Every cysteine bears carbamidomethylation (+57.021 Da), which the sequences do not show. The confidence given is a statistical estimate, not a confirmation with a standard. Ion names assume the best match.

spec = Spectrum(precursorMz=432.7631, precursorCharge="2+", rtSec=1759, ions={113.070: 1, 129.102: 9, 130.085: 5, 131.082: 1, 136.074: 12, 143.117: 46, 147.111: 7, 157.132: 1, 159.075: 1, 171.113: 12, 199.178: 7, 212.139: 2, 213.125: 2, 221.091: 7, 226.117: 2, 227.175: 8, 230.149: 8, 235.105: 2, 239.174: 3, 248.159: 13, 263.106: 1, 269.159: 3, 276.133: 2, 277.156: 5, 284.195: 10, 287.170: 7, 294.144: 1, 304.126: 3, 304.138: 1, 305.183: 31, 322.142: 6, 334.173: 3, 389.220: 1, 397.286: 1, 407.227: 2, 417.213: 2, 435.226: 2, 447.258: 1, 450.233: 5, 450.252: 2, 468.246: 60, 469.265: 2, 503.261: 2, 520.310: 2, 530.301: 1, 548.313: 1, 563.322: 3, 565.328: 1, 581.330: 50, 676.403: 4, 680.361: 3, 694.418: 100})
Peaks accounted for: y1+ +K = 147.11, y2+ +T = 248.16, y3+ +G = 305.18, y4+ +Y = 468.25, y5+ +L = 581.33, y6+ +L = 694.42, b2+ +GI = 171.11, b3+ +L = 284.20, b4+ +L = 397.29, y1-H2O+ = 129.10, y1-NH3+ = 130.09, y2-H2O+ = 230.15, y3-H2O+ = 287.17, y4-H2O+ = 450.23, y4-NH3++ = 226.12, y5-H2O+ = 563.32, y6-H2O+ = 676.40, a2+ = 143.12, YG internal = 221.09, IL internal = 227.18, LY internal = 277.16, YGT internal = 322.14, LYGT internal = 435.23, LLYG internal = 447.26, immonium Y = 136.07
Proposed peptides:
#1 GILLYGTK | confident, 99%
Chemical formula: C41H69N9O11
Theoretical neutral mass: 863.5117 Da
Share of listed intensity explained: 88%
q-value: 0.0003
Taxon: Mus musculus

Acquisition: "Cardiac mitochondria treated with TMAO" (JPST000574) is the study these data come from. Taxonomy: Mus musculus. Sample conditions: run type: fraction series; material: cardiac mitochondria; extract: SDS-PAGE in-gel tryptic digest. The digest was prepared with trypsin. Acquisition was done on TripleTOF 5600.